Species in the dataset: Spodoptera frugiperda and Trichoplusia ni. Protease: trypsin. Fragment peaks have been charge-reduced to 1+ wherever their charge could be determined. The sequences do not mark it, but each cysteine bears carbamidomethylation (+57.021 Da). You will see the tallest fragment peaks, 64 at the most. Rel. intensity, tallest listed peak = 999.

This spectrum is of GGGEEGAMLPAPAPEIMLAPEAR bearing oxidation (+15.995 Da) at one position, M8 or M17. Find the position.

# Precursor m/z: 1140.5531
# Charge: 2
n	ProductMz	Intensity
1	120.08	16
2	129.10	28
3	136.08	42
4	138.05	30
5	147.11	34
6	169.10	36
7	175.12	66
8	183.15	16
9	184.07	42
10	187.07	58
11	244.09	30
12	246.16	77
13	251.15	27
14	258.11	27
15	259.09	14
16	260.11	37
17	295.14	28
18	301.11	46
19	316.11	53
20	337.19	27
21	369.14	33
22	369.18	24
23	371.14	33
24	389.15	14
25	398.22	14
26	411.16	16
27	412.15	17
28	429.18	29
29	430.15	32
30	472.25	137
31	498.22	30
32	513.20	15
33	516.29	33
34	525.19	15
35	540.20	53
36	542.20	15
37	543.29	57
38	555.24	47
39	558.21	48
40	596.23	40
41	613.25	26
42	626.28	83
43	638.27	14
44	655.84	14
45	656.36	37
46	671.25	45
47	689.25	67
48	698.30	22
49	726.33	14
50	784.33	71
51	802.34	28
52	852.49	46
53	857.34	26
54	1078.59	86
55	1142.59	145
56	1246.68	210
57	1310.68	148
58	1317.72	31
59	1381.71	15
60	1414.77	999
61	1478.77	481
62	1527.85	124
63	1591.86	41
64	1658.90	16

Modification site M17, peptide GGGEEGAMLPAPAPEIM[Oxidation]LAPEAR. Fits M17, not M8: y10 at 1142.59, y12 at 1310.68 and y14 at 1478.77.

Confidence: very high
Peaks accounted for: 175.12: y1 +R, 246.16: y2 +A, 472.25: y4 +PE, 543.29: y5 +A, 1142.59: y10, 1310.68: y12 +PA, 655.84: y12(2+), 1381.71: y13 +A, 1478.77: y14 +P, 1591.86: y15 +L, 301.11: b4, 430.15: b5 +E, 558.21: b7 +GA, 689.25: b8 +M, 802.34: b9 +L, 852.49: y8-64, 1078.59: y10-64, 1246.68: y12-64, 1317.72: y13-64, 1414.77: y14-64, 1527.85: y15-64, 1658.90: y16-64, 412.15: b5-18, 540.20: b7-18, 671.25: b8-18, 784.33: b9-18, 244.09: internal GGE, 258.11: internal EGA, 260.11: internal GAM, 316.11: internal GEE, 337.19: internal PAPA, 369.18: internal APEA, 389.15: internal EGAM